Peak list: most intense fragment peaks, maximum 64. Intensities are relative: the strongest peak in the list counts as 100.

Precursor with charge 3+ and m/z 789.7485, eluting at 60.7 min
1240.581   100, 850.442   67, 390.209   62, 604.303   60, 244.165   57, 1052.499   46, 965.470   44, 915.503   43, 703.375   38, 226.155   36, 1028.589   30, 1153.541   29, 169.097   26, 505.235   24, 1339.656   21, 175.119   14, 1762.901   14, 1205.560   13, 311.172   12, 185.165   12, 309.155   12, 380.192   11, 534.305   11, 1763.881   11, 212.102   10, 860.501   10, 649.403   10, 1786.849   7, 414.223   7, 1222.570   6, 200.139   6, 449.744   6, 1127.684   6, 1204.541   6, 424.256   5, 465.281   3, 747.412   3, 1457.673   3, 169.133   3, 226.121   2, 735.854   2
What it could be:
1) APPNPKPVNIVSTSDFVVDQSR | near certain, 99%
Formula: C104H167N29O34
Theoretical neutral mass: 2366.2230 Da
Explained intensity: 83%
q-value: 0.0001
Labelled peaks: y11 1240.581 | y7 850.442 | y3 390.209 | y5 604.303 | y9 1052.499 | y8 965.470 | b9 915.503 | y6 703.375 | int(PK) 226.155 | b10 1028.589 | y10 1153.541 | b2 169.097 | y4 505.235 | y12 1339.656 | y1 175.119 | y16 1762.901 | int(PVN) 311.172 | int(PPN) 309.155 | b4 380.192 | int(PPNPK) 534.305 | int(PN) 212.102 | int(PKPVNI) 649.403 | y11-H2O 1222.570 | b9-NH3 2+ 449.744 | int(PVNI) 424.256

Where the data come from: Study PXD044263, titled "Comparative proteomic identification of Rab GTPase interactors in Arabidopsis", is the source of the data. Source organism: Arabidopsis thaliana. Conditions of this sample: strain: Col-0; material: roots; treatment: naphthyl acetic acid; dose: 5 µM; time: 3 days after treatment (17 days growth); medium: 0.3x Murashige and Skoog, 1% sucrose, liquid; extract: anti-GFP co-immunoprecipitation of crosslinked microsomes. Digest: trypsin. The measurements were made on Q Exactive.